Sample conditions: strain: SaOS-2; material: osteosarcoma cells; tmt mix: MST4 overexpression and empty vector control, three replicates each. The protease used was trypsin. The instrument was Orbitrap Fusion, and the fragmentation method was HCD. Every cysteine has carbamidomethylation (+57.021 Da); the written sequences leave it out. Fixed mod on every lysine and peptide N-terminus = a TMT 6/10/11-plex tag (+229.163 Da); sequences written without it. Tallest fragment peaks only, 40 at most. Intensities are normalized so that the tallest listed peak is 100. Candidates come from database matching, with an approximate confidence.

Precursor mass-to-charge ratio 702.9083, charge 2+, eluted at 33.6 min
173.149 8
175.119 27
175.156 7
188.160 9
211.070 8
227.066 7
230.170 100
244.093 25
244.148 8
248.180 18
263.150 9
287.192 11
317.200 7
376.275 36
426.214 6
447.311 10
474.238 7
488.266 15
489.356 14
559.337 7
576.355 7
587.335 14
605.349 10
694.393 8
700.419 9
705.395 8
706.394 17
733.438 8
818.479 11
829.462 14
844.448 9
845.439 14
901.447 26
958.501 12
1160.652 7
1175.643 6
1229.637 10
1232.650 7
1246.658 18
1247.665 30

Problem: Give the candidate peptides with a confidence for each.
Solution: SGNVLEEAK (prob. 0.99)

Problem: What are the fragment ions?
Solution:
* 230.170 = cleaved tag
* 317.200 = b1
* 376.275 = y1
* 447.311 = y2
* 488.266 = b3
* 559.337 = a4
* 576.355 = y3
* 587.335 = b4
* 694.393 = precursor-NH3++
* 700.419 = b5
* 705.395 = y4
* 818.479 = y5
* 829.462 = b6
* 958.501 = b7

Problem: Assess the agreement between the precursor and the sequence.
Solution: Calculated m/z 702.9086 implies an error of -0.4 ppm.